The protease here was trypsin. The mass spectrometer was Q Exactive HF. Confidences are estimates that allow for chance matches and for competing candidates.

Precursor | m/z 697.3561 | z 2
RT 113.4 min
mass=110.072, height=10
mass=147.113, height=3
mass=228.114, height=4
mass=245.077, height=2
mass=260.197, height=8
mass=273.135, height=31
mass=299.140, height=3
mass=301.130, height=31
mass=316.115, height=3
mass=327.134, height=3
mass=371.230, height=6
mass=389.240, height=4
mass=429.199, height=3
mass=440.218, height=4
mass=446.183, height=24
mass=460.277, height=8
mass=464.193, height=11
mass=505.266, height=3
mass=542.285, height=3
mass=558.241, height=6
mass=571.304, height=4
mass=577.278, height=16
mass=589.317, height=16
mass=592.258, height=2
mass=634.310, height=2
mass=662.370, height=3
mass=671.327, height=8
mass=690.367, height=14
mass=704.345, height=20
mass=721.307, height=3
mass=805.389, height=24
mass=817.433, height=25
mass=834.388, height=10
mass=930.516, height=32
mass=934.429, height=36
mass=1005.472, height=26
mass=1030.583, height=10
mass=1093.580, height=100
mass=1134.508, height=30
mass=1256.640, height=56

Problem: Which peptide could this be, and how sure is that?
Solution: HYYLLDEAELK (0.99)

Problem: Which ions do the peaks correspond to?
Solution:
| m/z | ion |
|---|---|
| 147.113 | y1 |
| 260.197 | y2 |
| 389.240 | y3 |
| 460.277 | y4 |
| 589.317 | y5 |
| 704.345 | y6 |
| 817.433 | y7 |
| 930.516 | y8 |
| 1093.580 | y9 |
| 1256.640 | y10 |
| 301.130 | b2 |
| 464.193 | b3 |
| 577.278 | b4 |
| 690.367 | b5 |
| 805.389 | b6 |
| 934.429 | b7 |
| 1005.472 | b8 |
| 1134.508 | b9 |
| 371.230 | y3-H2O |
| 571.304 | y5-H2O |
| 446.183 | b3-H2O |
| 273.135 | a2 |
| 662.370 | a5 |
| 245.077 | internal-DE |
| 299.140 | internal-YY-CO |
| 316.115 | internal-DEA |
| 327.134 | internal-YY |
| 429.199 | internal-LDEA |
| 440.218 | internal-YYL |
| 505.266 | internal-YLLD |
| 110.072 | immonium H |

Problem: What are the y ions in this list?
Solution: y1, y2, y3, y4, y5, y6, y7, y8, y9 and y10.

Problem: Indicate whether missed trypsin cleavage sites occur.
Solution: None were missed.

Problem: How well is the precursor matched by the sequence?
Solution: Referenced to the computed m/z of 697.3535, the error is +3.7 ppm.